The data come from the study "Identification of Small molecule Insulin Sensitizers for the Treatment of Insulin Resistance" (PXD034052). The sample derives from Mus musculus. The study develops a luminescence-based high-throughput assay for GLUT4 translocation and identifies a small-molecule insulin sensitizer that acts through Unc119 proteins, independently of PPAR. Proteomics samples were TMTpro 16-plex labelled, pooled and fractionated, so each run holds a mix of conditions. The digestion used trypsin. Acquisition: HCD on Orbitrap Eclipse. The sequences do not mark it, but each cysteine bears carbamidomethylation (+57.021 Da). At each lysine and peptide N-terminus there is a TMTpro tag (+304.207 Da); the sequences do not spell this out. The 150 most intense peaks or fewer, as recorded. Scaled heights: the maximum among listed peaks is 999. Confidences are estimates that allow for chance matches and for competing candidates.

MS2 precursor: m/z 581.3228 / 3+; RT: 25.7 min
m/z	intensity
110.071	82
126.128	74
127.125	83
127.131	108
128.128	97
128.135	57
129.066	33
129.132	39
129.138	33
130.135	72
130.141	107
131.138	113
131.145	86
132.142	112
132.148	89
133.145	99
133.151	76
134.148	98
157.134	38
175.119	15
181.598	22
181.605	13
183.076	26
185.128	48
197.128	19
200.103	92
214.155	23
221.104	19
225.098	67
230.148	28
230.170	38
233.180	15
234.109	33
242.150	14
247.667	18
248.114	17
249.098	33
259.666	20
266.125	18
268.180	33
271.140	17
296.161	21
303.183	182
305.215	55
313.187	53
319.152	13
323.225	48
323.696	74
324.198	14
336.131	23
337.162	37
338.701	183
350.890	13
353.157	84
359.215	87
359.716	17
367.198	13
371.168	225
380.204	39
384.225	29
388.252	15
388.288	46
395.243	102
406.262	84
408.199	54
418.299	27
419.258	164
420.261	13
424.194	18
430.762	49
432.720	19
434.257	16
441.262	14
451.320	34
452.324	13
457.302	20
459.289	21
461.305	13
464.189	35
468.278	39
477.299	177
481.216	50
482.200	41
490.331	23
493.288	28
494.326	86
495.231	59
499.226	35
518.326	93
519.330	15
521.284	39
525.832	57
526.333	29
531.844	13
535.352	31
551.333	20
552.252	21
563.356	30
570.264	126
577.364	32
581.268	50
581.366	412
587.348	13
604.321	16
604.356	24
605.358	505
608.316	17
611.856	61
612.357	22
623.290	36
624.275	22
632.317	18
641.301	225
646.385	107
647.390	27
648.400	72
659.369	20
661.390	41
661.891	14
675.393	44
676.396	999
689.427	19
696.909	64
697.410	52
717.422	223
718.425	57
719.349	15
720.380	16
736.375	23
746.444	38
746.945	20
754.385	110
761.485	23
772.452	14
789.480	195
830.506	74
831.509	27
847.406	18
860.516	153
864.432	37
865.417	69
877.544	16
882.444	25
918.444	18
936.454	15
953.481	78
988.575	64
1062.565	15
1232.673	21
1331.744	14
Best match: TAQALAQLAAQHSQ (confidence 99%)
Modifications: only the fixed ones
Theoretical neutral mass: 1740.9443 Da
Explained intensity: 60%
Backbone bonds with an ion: 12 of 13
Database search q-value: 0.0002
Measured neutral mass: 1740.947 Da
Order not fixed by the main ion series: S13-Q14
Annotated peaks: [(110.071, "imm H"), (126.128, "reporter ion"), (127.125, "reporter ion"), (127.131, "reporter ion"), (128.128, "reporter ion"), (128.135, "reporter ion"), (129.066, "y1-H2O"), (129.132, "reporter ion"), (129.138, "reporter ion"), (130.135, "reporter ion"), (130.141, "reporter ion"), (131.138, "reporter ion"), (131.145, "reporter ion"), (132.142, "reporter ion"), (132.148, "reporter ion"), (133.145, "reporter ion"), (133.151, "reporter ion"), (134.148, "reporter ion"), (157.134, "internal AL-CO"), (185.128, "internal AL"), (200.103, "internal AQ"), (214.155, "internal QL-CO"), (225.098, "internal HS"), (234.109, "y2"), (242.150, "internal QL"), (266.125, "internal QH"), (271.140, "internal AQA"), (305.215, "whole tag"), (313.187, "internal QAL"), (337.162, "internal AQH"), (353.157, "y3-H2O"), (371.168, "y3"), (384.225, "internal AQAL"), (406.262, "b1"), (408.199, "internal AAQH"), (424.194, "internal AQHS"), (432.720, "y8-H2O++"), (459.289, "b2-H2O"), (477.299, "b2"), (481.216, "y4-H2O"), (482.200, "y4-NH3"), (499.226, "y4"), (552.252, "y5-H2O"), (570.264, "y5"), (577.364, "a3"), (587.348, "b3-H2O"), (605.358, "b3"), (623.290, "y6-H2O"), (624.275, "y6-NH3"), (641.301, "y6"), (648.400, "a4"), (659.369, "b4-NH3"), (676.396, "b4"), (736.375, "y7-H2O"), (754.385, "y7"), (761.485, "a5"), (772.452, "b5-NH3"), (789.480, "b5"), (860.516, "b6"), (864.432, "y8-H2O"), (865.417, "y8-NH3"), (882.444, "y8"), (936.454, "y9-NH3"), (953.481, "y9"), (988.575, "b7")]